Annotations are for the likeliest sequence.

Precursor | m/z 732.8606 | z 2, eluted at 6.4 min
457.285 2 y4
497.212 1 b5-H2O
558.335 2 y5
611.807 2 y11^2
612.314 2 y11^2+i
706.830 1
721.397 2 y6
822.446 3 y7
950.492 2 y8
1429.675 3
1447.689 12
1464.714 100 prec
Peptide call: NQGSQQTYTGRPK
How sure: 90%
Other candidates: none
Mods: none
Formula: C60H97N21O22
Theoretical neutral mass: 1463.7117 Da
Stretches of unproven order: N1-Q2, G3-Q5, G10-K13

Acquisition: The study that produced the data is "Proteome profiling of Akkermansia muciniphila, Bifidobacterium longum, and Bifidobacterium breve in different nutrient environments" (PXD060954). The sample is from Akkermansia muciniphila ATCC BAA-835. The proteins were cleaved with trypsin. Mass spectrometer: timsTOF Pro.